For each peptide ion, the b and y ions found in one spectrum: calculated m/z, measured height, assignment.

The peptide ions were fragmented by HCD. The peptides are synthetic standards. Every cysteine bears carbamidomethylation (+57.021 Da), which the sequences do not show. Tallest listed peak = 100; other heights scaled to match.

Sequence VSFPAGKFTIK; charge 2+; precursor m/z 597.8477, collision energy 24
147.113 7 y1+
187.108 8 b2+
260.197 2 y2+
334.176 4 b3+
361.245 1 y3+
431.263 83 y8++
502.266 2 b5+
504.797 87 y9++
508.313 2 y4+
548.313 30 y10++
693.429 7 y6+
764.466 10 y7+
861.519 100 y8+
935.499 3 b9+
1008.588 10 y9+
1048.583 6 b10+
1095.620 6 y10+

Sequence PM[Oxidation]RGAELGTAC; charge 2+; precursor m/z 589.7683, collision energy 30
179.048 100 y1+
250.086 45 y2+
329.652 3 b6++
351.133 6 y3+
386.195 4 b7++
408.155 4 y4+
414.705 7 b8++
465.229 17 b9++
500.748 7 b10++
521.239 3 y5+
658.298 13 b6+
771.382 17 b7+
828.403 10 b8+
929.451 23 b9+
1000.488 30 b10+

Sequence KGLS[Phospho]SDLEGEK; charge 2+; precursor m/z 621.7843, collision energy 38
147.113 89 y1+
186.124 16 b2+
276.155 15 y2+
299.208 13 b3+
333.177 100 y3+
462.219 40 y4+
575.304 44 y5+
668.265 11 b6+
690.330 16 y6+
777.362 29 y7+
781.349 5 b7+

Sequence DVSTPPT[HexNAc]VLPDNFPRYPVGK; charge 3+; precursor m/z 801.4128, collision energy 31
147.113 3 y1+
204.134 10 y2+
215.103 72 b2+
302.135 15 b3+
400.255 10 y4+
403.182 9 b4+
539.296 11 y9++
563.319 3 y5+
645.336 23 y11++
701.878 16 y12++
751.412 8 y13++
816.473 20 y7+
1000.528 56 y16++
1077.584 30 y9+
1289.664 100 y11+
1402.748 28 y12+
1501.816 5 y13+

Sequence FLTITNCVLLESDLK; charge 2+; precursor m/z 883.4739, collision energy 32
147.113 10 y1+
260.197 21 y2+
261.160 72 b2+
362.207 59 b3+
375.224 6 y3+
462.256 36 y4+
475.292 2 b4+
576.339 4 b5+
591.298 37 y5+
646.332 2 y11++
690.382 2 b6+
704.383 44 y6+
817.467 49 y7+
916.535 28 y8+
1062.565 1 b9+
1076.566 33 y9+
1190.609 46 y10+
1291.656 100 y11+
1304.692 1 b11+
1404.740 24 y12+
1505.788 30 y13+
1506.751 16 b13+
1618.872 1 y14+

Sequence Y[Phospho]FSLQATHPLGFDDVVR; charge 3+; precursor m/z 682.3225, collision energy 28
175.119 3 y1+
391.105 18 b2+
478.137 10 b3+
488.283 3 y4+
509.272 4 y9++
577.801 12 y10++
628.325 5 y11++
663.844 23 y12++
727.873 22 y13++
784.415 29 y14++
807.400 9 y7+
827.931 100 y15++
901.465 4 y16++
1017.536 45 y9+
1154.595 6 y10+

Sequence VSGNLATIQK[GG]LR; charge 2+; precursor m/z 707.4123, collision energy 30
175.119 9 y1+
187.108 9 b2+
244.129 1 b3+
288.203 8 y2+
358.172 15 b4+
471.256 11 b5+
528.830 2 y8++
530.341 12 y3+
542.293 6 b6+
614.362 4 y10++
643.341 2 b7+
657.878 5 y11++
658.399 37 y4+
771.484 29 y5+
872.531 79 y6+
943.568 100 y7+
1056.652 20 y8+
1126.621 1 b10+
1170.695 3 y9+
1227.717 8 y10+
1314.749 3 y11+